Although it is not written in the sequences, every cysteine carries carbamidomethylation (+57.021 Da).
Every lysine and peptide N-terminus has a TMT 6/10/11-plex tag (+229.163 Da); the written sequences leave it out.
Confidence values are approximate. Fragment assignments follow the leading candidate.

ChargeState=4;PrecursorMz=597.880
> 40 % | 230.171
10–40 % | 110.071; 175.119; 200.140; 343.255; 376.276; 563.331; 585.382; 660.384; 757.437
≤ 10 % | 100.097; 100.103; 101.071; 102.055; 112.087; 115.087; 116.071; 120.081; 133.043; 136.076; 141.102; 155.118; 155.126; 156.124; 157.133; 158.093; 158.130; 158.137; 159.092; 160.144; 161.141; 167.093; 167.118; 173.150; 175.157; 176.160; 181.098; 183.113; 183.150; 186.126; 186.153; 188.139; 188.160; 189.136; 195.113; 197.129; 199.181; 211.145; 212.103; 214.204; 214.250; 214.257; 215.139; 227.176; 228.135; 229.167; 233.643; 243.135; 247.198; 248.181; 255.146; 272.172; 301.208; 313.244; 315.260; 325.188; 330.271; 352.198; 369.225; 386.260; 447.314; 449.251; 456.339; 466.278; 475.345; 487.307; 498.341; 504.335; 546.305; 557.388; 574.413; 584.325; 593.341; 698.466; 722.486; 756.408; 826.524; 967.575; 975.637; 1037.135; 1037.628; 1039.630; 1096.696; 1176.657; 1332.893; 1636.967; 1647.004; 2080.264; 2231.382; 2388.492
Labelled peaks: 101.071 -> imm Q | 102.055 -> imm E | 230.171 -> cleaved tag | 315.260 -> a1 | 343.255 -> b1 | 376.276 -> y1 | 456.339 -> b2 | 487.307 -> y2-NH3 | 504.335 -> y2 | 557.388 -> a3 | 585.382 -> b3 | 698.466 -> b4 | 826.524 -> b5 | 975.637 -> y4 | 1332.893 -> y5 | 2388.492 -> prec
Rank 1: LLEIQTEKNKQK (confidence 99%)
Mods: only the fixed ones; Elemental formula: C96[13C]16H194N22[15N]4O29; Monoisotopic mass: 2387.4923 Da; Explained intensity: 38%; Backbone bonds with an ion: 9 of 11; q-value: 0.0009; Species: Homo sapiens

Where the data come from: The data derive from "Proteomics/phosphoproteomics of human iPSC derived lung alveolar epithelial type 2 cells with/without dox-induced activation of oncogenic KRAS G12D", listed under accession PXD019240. Species sampled: Homo sapiens. The sample: strain: iPSC line with NKX2-1 GFP and SFTPC tdTomato reporters; material: iPSC-derived alveolar epithelial type 2 cells; genotype: doxycycline-inducible KRAS G12D in AAVS1; extract: whole proteome; tmt mix: doxycycline vs vehicle. The digestion used trypsin. Tandem mass spectra were obtained on Q Exactive HF-X. Charge deconvolution was applied to those fragments whose charge was readable.